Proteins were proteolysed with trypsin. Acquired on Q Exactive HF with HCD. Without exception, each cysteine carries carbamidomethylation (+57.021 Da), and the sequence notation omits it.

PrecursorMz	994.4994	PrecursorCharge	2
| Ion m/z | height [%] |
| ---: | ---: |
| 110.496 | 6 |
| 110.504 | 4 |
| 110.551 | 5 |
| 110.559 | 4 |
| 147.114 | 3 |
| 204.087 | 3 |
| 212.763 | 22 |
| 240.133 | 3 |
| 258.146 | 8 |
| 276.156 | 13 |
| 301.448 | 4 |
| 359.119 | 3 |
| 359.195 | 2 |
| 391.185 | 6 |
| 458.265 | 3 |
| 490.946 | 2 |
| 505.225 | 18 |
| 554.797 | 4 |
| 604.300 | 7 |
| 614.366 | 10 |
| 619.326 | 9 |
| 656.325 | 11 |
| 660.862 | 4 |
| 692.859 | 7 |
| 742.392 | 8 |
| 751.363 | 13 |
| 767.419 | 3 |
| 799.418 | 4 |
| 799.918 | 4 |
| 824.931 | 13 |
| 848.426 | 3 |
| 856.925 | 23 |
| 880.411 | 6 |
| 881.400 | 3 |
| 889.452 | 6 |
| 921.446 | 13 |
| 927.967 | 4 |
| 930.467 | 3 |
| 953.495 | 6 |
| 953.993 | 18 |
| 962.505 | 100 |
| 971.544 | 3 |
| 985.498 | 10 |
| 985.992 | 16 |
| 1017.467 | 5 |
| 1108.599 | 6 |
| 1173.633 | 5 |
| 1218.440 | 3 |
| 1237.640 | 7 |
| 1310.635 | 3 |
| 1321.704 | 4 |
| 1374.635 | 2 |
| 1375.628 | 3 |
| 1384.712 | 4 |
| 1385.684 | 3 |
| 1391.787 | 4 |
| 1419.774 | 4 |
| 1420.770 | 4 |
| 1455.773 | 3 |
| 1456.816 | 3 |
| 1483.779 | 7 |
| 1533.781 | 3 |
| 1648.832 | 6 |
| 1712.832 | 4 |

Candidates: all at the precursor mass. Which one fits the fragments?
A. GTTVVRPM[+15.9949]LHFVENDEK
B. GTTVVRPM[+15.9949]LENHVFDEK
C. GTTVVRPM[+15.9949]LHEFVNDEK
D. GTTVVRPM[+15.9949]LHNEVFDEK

Answer: C
The counts of b and y ions that match are 19 for A, 13 for B, 25 for C and 16 for D.

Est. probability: 99%
Matched peaks: 147.114 [y1+ +K] | 276.156 [y2+ +E] | 391.185 [y3+ +D] | 505.225 [y4+ +N] | 604.300 [y5+ +V] | 751.363 [y6+ +F] | 880.411 [y7+ +E] | 1017.467 [y8+ +H] | 1374.635 [y11+ +PM[+15.9949]L] | 359.195 [b4+] | 458.265 [b5+ +V] | 614.366 [b6+ +R] | 971.544 [b9+ +PM[+15.9949]L] | 1108.599 [b10+ +H] | 554.797 [b10++] | 1237.640 [b11+ +E] | 619.326 [b11++] | 1384.712 [b12+ +F] | 692.859 [b12++] | 1483.779 [b13+ +V] | 742.392 [b13++] | 799.418 [b14++ +N] | 1712.832 [b15+ +D] | 856.925 [b15++] | 921.446 [b16++ +E] | 258.146 [y2-H2O+] | 1419.774 [b13-CH4SO+] | 848.426 [b15-NH3++] | 962.505 [prec-CH4SO++] | 985.498 [prec-H2O++] | 985.992 [prec-NH3++] | 359.119 [int NDE] | 799.918 [b14++ isotope] | 1375.628 [y11+ isotope] | 1420.770 [b13-CH4SO+ isotope]